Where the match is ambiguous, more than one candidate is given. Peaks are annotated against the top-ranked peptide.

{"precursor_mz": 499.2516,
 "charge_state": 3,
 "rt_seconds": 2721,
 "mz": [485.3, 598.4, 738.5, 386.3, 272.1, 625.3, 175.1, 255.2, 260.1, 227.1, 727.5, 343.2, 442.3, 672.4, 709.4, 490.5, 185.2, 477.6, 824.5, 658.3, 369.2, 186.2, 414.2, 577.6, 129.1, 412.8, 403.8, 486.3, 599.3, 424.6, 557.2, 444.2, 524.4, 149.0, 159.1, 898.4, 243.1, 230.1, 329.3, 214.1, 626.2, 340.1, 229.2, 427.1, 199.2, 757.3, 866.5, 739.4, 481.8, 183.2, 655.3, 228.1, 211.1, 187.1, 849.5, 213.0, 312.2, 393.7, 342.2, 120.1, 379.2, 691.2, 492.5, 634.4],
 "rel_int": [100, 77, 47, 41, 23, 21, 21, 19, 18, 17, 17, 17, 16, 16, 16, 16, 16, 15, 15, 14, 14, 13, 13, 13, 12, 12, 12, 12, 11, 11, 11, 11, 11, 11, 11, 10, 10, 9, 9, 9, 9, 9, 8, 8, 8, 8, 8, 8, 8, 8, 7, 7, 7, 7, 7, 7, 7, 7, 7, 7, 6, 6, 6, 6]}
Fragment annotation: 175.1 [y1+], 272.1 [y2+], 386.3 [y3+], 485.3 [y4+], 598.4 [y5+], 727.5 [y6+], 824.5 [y7+], 412.8 [y7++], 577.6 [y10++], 634.4 [y11++], 229.2 [b2+], 343.2 [b3+], 442.3 [b4+], 557.2 [b5+], 672.4 [b6+], 898.4 [b8+], 255.2 [y2-NH3+], 369.2 [y3-NH3+], 709.4 [y6-H2O+], 211.1 [b2-H2O+], 655.3 [b6-NH3+], 414.2 [a4+], 486.3 [y4+ iso1], 599.3 [y5+ iso1]
Shortlist:
1. IDNVDDPEIVNPR (confidence 99%)
PTMs: none
Calculated monoisotopic mass: 1494.7314 Da
Mass error: +1.0 ppm
Intensity explained: 53%
Cleavages seen: 11 of 12
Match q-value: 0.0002
Residues whose order the peaks leave open: I1-D2

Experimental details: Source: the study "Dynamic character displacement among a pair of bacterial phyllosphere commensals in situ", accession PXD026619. Organisms in this study: Rhizobium sp. Leaf68 and Sphingomonas sp. Leaf257. Protein cleavage by trypsin. The fragmentation method was HCD, and the measurements were made on Orbitrap Fusion. Low-resolution MS/MS; allow 0.5 m/z on fragment masses.